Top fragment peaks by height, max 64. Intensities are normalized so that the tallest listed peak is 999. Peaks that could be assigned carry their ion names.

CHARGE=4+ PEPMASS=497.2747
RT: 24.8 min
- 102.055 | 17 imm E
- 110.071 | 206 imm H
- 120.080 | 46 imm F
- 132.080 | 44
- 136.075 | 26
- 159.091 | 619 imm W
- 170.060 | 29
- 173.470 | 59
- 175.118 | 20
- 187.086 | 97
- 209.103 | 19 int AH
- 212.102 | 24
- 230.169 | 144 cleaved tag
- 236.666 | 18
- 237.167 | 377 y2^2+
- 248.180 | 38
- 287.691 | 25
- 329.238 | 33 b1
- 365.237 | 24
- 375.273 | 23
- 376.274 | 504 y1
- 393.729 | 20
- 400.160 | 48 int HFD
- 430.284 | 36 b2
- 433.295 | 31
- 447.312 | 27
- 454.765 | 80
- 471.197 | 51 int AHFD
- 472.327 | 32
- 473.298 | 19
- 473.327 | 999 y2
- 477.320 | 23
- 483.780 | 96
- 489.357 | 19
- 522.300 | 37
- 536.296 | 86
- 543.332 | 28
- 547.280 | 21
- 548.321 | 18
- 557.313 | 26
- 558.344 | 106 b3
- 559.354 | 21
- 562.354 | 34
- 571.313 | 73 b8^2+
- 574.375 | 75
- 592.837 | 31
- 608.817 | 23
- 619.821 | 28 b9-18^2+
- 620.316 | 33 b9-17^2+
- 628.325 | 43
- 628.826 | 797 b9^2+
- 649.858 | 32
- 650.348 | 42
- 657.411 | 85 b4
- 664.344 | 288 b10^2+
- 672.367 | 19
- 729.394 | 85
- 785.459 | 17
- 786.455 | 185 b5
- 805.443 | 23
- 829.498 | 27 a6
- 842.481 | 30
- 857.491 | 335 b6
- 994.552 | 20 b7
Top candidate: (tmt)-VTQVEAHFDAWPK(tmt) (99%)
Formula: C87[13C]8H142N20[15N]2O24
Intensity explained: 78%
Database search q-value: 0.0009
Protein's organism: Chaetomium thermophilum
Residues the ladder does not order: none

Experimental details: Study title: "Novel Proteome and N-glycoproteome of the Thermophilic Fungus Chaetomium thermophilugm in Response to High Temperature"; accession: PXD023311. Biological source: Thermochaetoides thermophila. Conditions of this sample: strain: CGMCC 3.17990; material: mycelium; medium: CCM medium; time: 3 days growth; temperature: 30, 50 and 55 °C mixed in one TMT set; fraction: 6. Protease used: trypsin. Instrument = Q Exactive Plus; fragmentation = HCD.